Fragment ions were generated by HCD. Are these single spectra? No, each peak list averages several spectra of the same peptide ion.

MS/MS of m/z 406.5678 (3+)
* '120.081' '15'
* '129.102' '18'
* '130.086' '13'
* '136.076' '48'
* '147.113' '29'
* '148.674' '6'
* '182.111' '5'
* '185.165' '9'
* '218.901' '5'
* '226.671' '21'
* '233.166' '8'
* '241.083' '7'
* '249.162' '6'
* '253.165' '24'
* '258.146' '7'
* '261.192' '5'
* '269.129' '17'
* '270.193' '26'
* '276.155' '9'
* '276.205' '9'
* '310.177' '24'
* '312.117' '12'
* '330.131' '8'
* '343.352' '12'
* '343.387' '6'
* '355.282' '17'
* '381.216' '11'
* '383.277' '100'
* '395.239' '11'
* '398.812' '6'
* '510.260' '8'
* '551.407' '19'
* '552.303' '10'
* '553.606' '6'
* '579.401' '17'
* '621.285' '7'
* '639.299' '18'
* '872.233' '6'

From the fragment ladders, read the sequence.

The 3+ precursor at m/z 406.5678 corresponds to a neutral mass of 1216.682 Da.

Start at 19.018 (water plus a proton) and follow the y series from the C-terminus:
y1 147.113: +128.095 = K
y2 310.177: +163.064 = Y
y3 381.216: +71.039 = A
y4 510.260: +129.044 = E
y5 639.299: +129.039 = E
MH+ minus the last y ion: 578.39 = a gap, not read here

b ladder as read from the N-terminus, with a proton (1.007) as the base:
b2 270.193: +269.186 = a mass that would fit L/I + R
b3 383.277: +113.084 = L/I
b5 579.401: +196.124 = a mass that would fit P + V

So far the sequence reads [269.186]L[196.124]EEAYK, with masses in place of the unread parts. Each L may be isoleucine.

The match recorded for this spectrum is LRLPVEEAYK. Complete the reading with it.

269.186: LR, 269.185 by calculation
196.124: PV, 196.121 by calculation
Peptide mass: 1216.682 Da (calculated).

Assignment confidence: 0.99
Fragment annotation:
129.10: y1-H2O
130.09: y1-NH3
136.08: imm Y
147.11: y1
253.17: b2-NH3
270.19: b2
310.18: y2
312.12: internal EEA-H2O
330.13: internal EEA
355.28: a3
381.22: y3
383.28: b3
510.26: y4
551.41: a5
579.40: b5
621.29: y5-H2O
639.30: y5